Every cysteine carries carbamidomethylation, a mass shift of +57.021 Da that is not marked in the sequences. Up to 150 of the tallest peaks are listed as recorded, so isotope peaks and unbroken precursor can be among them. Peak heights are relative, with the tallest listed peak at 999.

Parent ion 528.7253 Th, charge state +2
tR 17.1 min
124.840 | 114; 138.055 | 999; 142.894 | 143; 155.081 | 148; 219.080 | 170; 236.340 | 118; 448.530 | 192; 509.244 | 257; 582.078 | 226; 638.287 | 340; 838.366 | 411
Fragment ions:
mz,ion
509.244,y(4)
638.287,y(5) +E
838.366,y(7) +AE
219.080,b(2) +AM[Oxidation]
155.081,b(2)-CH4SO
What it could be: {"AM[Oxidation]AEEGNYR": 0.90}
Calculated mass: 1055.4342 Da
Precursor error: +1.7 ppm
Bond coverage: 3 of 8
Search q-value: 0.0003
Source protein: Treponemal membrane protein (TPE_0311, S5ZJS7)
Observed mass: 1055.436 Da

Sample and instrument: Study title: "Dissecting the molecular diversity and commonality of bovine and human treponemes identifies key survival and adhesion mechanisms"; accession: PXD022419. Sample conditions: organism: Treponema pedis; material: cell pellet. The protease here was trypsin. The mass spectrometer was Q Exactive.